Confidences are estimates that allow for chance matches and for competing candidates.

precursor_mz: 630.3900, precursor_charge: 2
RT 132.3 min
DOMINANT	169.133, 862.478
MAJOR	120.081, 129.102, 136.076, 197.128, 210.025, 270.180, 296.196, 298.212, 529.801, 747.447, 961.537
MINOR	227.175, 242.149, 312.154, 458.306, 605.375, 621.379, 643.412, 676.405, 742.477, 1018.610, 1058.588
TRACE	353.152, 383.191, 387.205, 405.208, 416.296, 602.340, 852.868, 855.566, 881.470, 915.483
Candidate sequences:
#1 QLYIVNLGVLK (strong)
Modifications: none
Formula: C60H102N14O15
Precursor error: +0.4 ppm
Cleavages seen: 4 of 10
Protein match: FHA domain-containing protein (edc-4, A0A8S4QCB9)
Location: 196-206
Neutral mass: 1258.765 Da
Peak identities: y1-H2O 129.102, imm(Y) 136.076, b2 242.149, b3-H2O 387.205, b3 405.208, prec-H2O++ 621.379, y6 643.412, y7 742.477, y8 855.566, y9 1018.610
Another precursor seems to contribute: MAPVDAAFAVLR, charge 2, m/z 630.84; its peaks: y4 458.306, y5 605.375, y7 747.447, y8 862.478, y9 961.537, y10 1058.588

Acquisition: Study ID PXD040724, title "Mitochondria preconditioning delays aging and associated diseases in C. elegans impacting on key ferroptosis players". The origin of the sample is Caenorhabditis elegans. Sample conditions: material: whole worms; extract: tryptic digest of worm lysate. For digestion, trypsin was used. Spectra were acquired on Q Exactive.